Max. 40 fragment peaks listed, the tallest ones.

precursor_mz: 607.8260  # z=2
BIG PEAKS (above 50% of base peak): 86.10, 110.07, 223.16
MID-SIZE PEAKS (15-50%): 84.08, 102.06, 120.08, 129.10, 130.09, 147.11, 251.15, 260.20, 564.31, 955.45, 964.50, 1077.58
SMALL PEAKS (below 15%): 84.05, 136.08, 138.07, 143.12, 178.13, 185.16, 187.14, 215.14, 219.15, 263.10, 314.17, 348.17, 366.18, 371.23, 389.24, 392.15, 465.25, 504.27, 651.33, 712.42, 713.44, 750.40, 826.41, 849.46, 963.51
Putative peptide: HIDVVFDEIK
Match confidence: 99%
Molecular formula: C56H87N13O17
Monoisotopic mass: 1213.6343 Da
Explained intensity: 89%
Backbone bonds with an ion: 9 of 9
Protein: Adenylate kinase (adk, B0MGV8)
Position in protein: 200-209
Neutral mass: 1213.637 Da
Fragment ions: 84.05 immonium E-H2O, 84.08 immonium K-NH3, 86.10 immonium L/I, 102.06 immonium E, 110.07 immonium H, 120.08 immonium F, 129.10 y1-H2O, 130.09 y1-NH3, 147.11 y1, 223.16 a2, 251.15 b2, 260.20 y2, 263.10 internal FD, 314.17 internal DVV, 348.17 b3-H2O, 366.18 b3, 371.23 y3-H2O, 389.24 y3, 392.15 internal FDE, 465.25 b4, 504.27 y4, 564.31 b5, 651.33 y5, 750.40 y6, 826.41 b7, 849.46 y7, 955.45 b8, 964.50 y8, 1077.58 y9

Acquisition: Species in the dataset: Anaerostipes caccae and Pseudoramibacter alactolyticus. Enzymatic digestion was performed using trypsin. MS2 spectra: HCD, acquired on Q Exactive.